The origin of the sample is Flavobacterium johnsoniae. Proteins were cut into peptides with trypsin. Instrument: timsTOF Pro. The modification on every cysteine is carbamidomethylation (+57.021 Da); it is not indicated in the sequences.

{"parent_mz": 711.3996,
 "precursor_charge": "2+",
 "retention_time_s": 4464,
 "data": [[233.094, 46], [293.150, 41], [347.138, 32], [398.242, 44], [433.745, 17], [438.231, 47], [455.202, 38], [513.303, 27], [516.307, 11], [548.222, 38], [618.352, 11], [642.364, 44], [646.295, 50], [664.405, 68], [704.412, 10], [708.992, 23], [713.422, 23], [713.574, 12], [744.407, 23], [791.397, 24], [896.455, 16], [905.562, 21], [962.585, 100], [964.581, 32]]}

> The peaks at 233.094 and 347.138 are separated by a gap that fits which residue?
A gap of 114.044 fits asparagine (N), residue mass 114.043.

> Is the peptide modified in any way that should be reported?
The answer is no.

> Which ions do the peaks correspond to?
y3 438.231
y5 664.405
y7 905.562
y8 962.585
b2 233.094
b3 347.138
y2-17 293.150

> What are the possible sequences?
MTNLGQIILQYK
Match confidence: very high, 99%

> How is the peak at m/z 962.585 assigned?
m/z 962.585 = y8; the last 8 residues (GQIILQYK), charge 1+.